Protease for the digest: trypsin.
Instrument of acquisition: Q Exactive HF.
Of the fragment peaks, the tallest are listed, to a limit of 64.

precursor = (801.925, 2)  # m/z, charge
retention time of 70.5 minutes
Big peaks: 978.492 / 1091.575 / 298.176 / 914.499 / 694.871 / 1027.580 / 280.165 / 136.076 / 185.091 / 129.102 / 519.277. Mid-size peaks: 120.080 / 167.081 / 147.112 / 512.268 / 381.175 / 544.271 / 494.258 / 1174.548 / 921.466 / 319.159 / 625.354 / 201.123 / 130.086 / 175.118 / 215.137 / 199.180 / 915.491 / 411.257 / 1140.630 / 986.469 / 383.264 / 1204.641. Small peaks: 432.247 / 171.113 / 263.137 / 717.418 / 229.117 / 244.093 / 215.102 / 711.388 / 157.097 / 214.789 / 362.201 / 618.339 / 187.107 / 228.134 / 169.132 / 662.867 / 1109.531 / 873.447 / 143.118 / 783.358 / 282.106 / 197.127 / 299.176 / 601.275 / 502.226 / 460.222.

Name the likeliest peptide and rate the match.
- VDPSIIGGM[Oxidation]VVSIGDK, probability 99%

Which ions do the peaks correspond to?
129.102 y1-H2O; 130.086 y1-NH3; 143.118 int. IG-CO; 147.112 y1; 157.097 int. PS-CO; 167.081 int. PS-H2O; 171.113 int. IG; 185.091 int. PS; 187.107 a2; 201.123 int. SI; 215.102 b2; 228.134 int. IGG; 280.165 int. PSI-H2O; 298.176 int. PSI; 319.159 y3; 381.175 b4-H2O; 411.257 int. PSII; 432.247 y4; 494.258 b5-H2O; 512.268 b5; 519.277 y5; 618.339 y6; 625.354 b6; 694.871 y14++; 717.418 y7; 921.466 y9; 978.492 y10; 1027.580 y11-CH4SO; 1091.575 y11; 1204.641 y12